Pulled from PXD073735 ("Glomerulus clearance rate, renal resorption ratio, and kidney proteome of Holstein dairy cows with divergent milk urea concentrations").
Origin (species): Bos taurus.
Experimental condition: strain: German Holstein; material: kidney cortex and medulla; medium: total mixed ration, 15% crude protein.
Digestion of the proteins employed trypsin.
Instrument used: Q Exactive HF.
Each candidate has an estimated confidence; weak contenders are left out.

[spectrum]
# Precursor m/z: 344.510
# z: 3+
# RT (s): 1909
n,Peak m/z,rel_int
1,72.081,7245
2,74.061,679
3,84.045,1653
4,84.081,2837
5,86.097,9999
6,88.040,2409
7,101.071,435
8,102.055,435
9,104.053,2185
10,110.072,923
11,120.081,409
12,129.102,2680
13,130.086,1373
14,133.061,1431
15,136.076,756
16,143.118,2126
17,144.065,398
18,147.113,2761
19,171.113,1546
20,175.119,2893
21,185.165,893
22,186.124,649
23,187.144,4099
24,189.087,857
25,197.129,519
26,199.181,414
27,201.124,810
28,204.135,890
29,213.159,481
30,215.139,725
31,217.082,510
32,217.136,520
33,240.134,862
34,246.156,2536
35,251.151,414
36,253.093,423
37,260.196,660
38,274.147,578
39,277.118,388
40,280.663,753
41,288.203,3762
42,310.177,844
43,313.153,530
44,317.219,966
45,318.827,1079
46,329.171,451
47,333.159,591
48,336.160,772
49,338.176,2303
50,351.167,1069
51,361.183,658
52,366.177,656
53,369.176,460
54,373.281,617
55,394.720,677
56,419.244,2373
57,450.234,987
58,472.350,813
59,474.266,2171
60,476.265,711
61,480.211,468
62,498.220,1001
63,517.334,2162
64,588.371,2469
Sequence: DQLDHIYK
Probability correct: 99%
Mods: none; Matched intensity: 36%; Bond coverage: 5 of 7; Protein match: Clustered mitochondria protein homolog (CLUH, A0A3Q1LJJ5); Protein positions: 997-1004; Species: Bos taurus; Measured neutral mass: 1030.508 Da; Order not shown by the fragments: D1-Q2, H5-I6
Peak annotations: y1++ 74.061, immonium Q-NH3 84.045, immonium K-NH3 84.081, immonium L/I 86.097, a1+ 88.040, immonium Q 101.071, immonium H 110.072, y1-H2O+ 129.102, y1-NH3+ 130.086, immonium Y 136.076, y1+ 147.113, y4++ 280.663, y2+ 310.177, y5-H2O++ 329.171, y5++ 338.176, int(LDH) 366.177, y6++ 394.720, y7-NH3++ 450.234